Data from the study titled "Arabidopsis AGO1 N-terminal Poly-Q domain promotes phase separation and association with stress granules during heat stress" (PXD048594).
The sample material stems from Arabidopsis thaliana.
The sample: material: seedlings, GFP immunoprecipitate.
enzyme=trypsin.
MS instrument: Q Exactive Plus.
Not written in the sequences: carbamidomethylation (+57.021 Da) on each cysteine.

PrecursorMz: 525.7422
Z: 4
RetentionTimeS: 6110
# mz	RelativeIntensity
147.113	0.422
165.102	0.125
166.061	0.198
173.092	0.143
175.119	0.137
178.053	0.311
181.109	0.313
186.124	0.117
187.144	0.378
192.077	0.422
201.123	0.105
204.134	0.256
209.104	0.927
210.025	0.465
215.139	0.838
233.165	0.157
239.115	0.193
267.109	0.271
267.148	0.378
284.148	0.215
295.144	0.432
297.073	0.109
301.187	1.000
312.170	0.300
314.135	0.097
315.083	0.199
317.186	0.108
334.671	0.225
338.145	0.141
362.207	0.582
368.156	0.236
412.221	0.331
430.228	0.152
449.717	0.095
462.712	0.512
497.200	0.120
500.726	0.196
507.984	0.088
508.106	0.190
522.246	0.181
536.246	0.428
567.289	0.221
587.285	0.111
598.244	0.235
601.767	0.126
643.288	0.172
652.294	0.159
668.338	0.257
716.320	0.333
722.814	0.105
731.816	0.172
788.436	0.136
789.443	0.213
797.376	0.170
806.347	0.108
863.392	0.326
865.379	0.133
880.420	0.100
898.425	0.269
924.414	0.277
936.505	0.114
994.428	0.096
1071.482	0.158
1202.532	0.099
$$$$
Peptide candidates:
#1 AHEARETEFMTETHEPGK (prob. 0.99)
Modifications: none; Chemical formula: C88H134N26O32S; Calculated monoisotopic mass: 2098.9378 Da; Precursor mass error: +0.9 ppm; Share of listed intensity explained: 50%; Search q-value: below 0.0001; Protein's organism: Arabidopsis thaliana; Neutral mass: 2098.940 Da; Order not shown by the fragments: A4-E8
Peaks accounted for: [(147.113, "y1"), (181.109, "a2"), (186.124, "y2-H2O"), (204.134, "y2"), (209.104, "b2"), (239.115, "TH internal"), (267.109, "HE internal"), (284.148, "y5++"), (301.187, "y3"), (334.671, "y6++"), (338.145, "b3"), (368.156, "ETH internal"), (412.221, "y4-H2O"), (430.228, "y4"), (449.717, "y8++"), (462.712, "b8++"), (497.200, "ETHE internal"), (507.984, "y17++++"), (536.246, "b9++"), (567.289, "y5"), (601.767, "b10++"), (643.288, "b11-H2O++"), (652.294, "b11++"), (668.338, "y6"), (797.376, "y7"), (880.420, "y8-H2O"), (898.425, "y8"), (924.414, "b8"), (1071.482, "b9"), (1202.532, "b10")]